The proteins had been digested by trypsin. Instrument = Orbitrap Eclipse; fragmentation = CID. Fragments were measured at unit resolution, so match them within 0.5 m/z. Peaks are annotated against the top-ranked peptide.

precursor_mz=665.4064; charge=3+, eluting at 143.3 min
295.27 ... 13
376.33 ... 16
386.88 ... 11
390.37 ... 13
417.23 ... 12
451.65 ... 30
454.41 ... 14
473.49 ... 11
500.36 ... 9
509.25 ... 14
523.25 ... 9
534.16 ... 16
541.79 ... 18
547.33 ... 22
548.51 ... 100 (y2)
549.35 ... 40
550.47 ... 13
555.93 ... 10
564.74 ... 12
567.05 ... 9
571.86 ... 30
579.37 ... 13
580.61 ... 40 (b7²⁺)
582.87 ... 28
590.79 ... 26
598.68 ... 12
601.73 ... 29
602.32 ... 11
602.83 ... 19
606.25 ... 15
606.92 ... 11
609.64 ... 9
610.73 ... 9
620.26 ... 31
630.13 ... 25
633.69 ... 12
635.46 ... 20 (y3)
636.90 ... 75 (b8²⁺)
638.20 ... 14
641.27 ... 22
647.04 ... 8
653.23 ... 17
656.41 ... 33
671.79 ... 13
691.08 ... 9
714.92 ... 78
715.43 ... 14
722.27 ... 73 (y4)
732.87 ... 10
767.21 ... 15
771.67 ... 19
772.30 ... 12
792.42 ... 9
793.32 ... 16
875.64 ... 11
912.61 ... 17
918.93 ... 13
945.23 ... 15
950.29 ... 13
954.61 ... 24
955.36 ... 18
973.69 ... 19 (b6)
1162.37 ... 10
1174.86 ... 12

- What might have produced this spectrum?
  [TMTpro]-MLLPLTWLSSPK[TMTpro] 0.99

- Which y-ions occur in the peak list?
  y2, y3 and y4.